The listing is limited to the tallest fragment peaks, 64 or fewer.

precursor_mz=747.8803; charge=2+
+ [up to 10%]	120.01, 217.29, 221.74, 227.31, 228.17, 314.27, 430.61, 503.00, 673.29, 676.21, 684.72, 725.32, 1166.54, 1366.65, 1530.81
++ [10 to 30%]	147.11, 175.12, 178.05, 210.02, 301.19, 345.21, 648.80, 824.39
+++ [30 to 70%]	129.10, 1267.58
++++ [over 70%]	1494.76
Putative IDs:
1) KVTVNEVNYTD[Carbamidomethyl]R | 70%
2) another sequence or form | 30%
Ions assigned: 175.12 [y1]; 228.17 [b2]; 725.32 [y5]; 824.39 [y6]; 1166.54 [y9]; 1267.58 [y10]; 1366.65 [y11]

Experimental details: Species: Flavobacterium johnsoniae. Sample details: strain: CJ1827 (streptomycin-resistant derivative of ATCC 17061); material: cell lysate; medium: Casitone Yeast Extract (CYE); extract: anti-GFP co-immunoprecipitation after DSSO cross-linking. Proteolysis: trypsin. Spectrometer: Q Exactive Plus. These are deconvoluted peaks, so an ion of higher charge, the precursor included, can appear at its 1+ m/z.